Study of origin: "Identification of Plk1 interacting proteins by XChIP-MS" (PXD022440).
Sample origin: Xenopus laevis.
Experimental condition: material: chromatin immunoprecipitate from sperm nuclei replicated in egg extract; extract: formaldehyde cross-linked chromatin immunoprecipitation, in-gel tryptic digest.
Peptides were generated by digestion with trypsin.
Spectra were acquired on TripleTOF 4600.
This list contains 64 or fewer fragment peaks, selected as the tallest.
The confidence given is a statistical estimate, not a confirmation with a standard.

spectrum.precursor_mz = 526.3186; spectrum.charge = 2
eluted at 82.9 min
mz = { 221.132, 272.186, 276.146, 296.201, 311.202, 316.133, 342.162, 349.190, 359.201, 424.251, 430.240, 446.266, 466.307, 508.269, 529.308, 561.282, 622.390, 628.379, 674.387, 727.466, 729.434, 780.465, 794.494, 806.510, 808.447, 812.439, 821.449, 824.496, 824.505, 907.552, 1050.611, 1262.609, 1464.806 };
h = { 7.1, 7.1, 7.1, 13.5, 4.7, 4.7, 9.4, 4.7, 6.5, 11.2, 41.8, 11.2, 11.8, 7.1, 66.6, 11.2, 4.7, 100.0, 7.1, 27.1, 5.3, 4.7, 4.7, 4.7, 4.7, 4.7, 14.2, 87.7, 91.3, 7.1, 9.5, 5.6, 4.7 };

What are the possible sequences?
GGLPVVVASPR
Est. probability: 99%
Alternative assignments: -

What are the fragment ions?
359.201 y3, 430.240 y4, 529.308 y5, 628.379 y6, 824.496 y8, 424.251 b5, 622.390 b7, 780.465 b9

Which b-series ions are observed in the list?
b5, b7 and b9.

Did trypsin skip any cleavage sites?
Zero.

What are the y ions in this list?
y3, y4, y5, y6 and y8.

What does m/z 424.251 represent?
m/z 424.251 = b5; the first 5 residues (GGLPV), charge 1+.